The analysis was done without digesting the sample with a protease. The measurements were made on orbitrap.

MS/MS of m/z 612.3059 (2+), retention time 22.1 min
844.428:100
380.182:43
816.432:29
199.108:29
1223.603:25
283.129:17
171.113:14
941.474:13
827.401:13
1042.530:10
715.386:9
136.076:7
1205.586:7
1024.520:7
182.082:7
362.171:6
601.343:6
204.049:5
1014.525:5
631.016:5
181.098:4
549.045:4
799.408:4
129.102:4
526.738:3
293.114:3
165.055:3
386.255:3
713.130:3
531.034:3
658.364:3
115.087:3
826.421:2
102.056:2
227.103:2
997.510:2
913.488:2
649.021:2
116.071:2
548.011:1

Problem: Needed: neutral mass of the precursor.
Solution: From (m/z − 1.00728) × 2 we get 1222.597 Da.

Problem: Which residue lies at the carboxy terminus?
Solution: Tyrosine, Y.

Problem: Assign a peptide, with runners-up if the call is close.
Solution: RTKSQGGEPTY
Reliability: almost certain, 99%

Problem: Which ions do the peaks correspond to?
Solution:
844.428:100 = b8+
380.182:43 = y3+
816.432:29 = a8+
199.108:29 = PT internal
1223.603:25 = parent+
283.129:17 = y2+
171.113:14 = PT-CO internal
941.474:13 = b9+
827.401:13 = b8-NH3+
1042.530:10 = b10+
715.386:9 = b7+
136.076:7 = Y immonium
1205.586:7 = n/a
1024.520:7 = b10-H2O+
182.082:7 = y1+
362.171:6 = y3-H2O+
601.343:6 = b5+
204.049:5 = n/a
1014.525:5 = n/a
631.016:5 = n/a
181.098:4 = PT-H2O internal
549.045:4 = n/a
799.408:4 = n/a
129.102:4 = n/a
526.738:3 = n/a
293.114:3 = n/a
165.055:3 = n/a
386.255:3 = b3+
713.130:3 = n/a
531.034:3 = n/a
658.364:3 = b6+
115.087:3 = n/a
826.421:2 = b8-H2O+
102.056:2 = E immonium
227.103:2 = EP internal
997.510:2 = n/a
913.488:2 = a9+
649.021:2 = n/a
116.071:2 = n/a
548.011:1 = n/a

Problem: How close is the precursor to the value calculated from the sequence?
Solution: Taking 612.3044 as the calculated m/z, the error equals +2.5 ppm.

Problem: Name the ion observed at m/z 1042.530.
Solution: Peak at m/z 1042.530, assigned b10+: the first 10 residues (RTKSQGGEPT), charge 1+.